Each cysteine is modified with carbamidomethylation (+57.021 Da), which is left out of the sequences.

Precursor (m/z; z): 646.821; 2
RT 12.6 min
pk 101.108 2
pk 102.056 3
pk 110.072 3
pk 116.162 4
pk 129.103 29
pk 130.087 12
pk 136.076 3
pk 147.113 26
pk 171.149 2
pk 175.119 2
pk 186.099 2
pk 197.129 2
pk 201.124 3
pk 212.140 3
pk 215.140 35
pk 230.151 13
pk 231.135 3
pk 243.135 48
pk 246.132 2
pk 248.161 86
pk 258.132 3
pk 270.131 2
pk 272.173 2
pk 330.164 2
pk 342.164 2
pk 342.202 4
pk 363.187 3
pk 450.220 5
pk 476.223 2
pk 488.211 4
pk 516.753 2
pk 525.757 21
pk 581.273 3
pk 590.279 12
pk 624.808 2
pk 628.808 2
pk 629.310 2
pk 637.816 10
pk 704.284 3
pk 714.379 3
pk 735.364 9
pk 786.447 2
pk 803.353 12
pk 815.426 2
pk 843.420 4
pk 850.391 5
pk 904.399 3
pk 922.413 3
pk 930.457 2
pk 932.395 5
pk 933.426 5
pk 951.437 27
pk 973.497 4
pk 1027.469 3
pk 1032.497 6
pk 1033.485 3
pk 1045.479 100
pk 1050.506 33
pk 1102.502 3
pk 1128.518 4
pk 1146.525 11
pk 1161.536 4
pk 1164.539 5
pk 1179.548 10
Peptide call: LEVTDRESDTK
How sure: almost certain, 99%
Modifications: none
Chemical formula: C52H89N15O23
Matched intensity: 88%
Cleavages seen: 10 of 10
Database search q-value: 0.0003
Protein match: Tropomyosin-1-like (LOC116306804, A0A6P8J419)
Residues: 94-104
Neutral mass: 1291.627 Da
Interpreted peaks:
147.11 y1 +K
248.16 y2 +T
363.19 y3 +D
450.22 y4 +S
735.36 y6 +RE
850.39 y7 +D
951.44 y8 +T
476.22 y8(2+)
1050.51 y9 +V
525.76 y9(2+)
1179.55 y10 +E
590.28 y10(2+)
243.14 b2 +LE
342.20 b3 +V
714.38 b6 +TDR
843.42 b7 +E
930.46 b8 +S
1045.48 b9 +D
1146.53 b10 +T
129.10 y1-H2O
130.09 y1-NH3
230.15 y2-H2O
231.14 y2-NH3
933.43 y8-H2O
1032.50 y9-H2O
1033.49 y9-NH3
516.75 y9-H2O(2+)
1161.54 y10-H2O
581.27 y10-H2O(2+)
1027.47 b9-H2O
1128.52 b10-H2O
215.14 a2
815.43 a7
637.82 parent-H2O(2+)
201.12 VT internal
330.16 EVT internal
488.21 DRES internal
101.11 immonium K
102.06 immonium E

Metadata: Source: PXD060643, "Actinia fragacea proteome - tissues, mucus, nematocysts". Biological source: Actinia fragacea. Experimental condition: extract: SDT buffer protein extract, trypsin digest. Digestion protease: trypsin. Which instrument and fragmentation? Q Exactive HF and HCD.